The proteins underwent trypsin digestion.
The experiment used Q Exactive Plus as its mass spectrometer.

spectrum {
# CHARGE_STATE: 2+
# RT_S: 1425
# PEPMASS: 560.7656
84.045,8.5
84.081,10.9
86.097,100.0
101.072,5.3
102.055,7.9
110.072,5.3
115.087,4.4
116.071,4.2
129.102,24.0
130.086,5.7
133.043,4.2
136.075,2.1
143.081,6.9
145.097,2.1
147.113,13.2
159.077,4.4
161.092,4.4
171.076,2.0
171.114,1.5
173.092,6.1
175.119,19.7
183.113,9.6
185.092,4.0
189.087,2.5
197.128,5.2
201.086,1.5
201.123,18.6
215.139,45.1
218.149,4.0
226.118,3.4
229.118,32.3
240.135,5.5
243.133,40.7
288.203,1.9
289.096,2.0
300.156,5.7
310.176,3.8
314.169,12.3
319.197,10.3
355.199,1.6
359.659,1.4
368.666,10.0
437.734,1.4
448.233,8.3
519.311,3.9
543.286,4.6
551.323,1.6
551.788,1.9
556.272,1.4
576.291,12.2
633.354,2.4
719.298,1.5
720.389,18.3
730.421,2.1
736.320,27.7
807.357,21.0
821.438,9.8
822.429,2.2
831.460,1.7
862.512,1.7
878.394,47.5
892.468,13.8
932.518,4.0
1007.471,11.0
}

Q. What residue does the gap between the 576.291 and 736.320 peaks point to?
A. Peak-to-peak difference 160.029; matches cysteine (C) with carbamidomethylation, residue mass 160.031.

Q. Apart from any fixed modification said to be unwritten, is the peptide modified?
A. Yes, the peptide bears carbamidomethylation on C5 and carbamidomethylation on C7.

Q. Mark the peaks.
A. 84.045 is imm(E-H2O); 86.097 is imm(L/I); 101.072 is imm(Q); 102.055 is imm(E); 115.087 is int. AA-CO; 133.043 is imm(C(cam)); 143.081 is int. AA; 173.092 is int. EA-CO; 175.119 is y1; 201.086 is int. EA; 215.139 is a2; 243.133 is b2; 288.203 is y2; 289.096 is int. C(+57.02)Q; 314.169 is b3; 368.666 is y5²⁺; 448.233 is y3; 576.291 is y4; 719.298 is y5-NH3; 736.320 is y5; 807.357 is y6; 878.394 is y7

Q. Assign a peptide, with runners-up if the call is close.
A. LEAAC(+57.02)QC(+57.02)IR
Probability correct: 0.99
Likely also present: LDATSNSITAK, charge 2, m/z 560.80; its peaks: 147.113 is y1; 218.149 is y2; 229.118 is b2; 300.156 is b3; 319.197 is y3; 519.311 is y5; 633.354 is y6; 720.389 is y7; 821.438 is y8; 892.468 is y9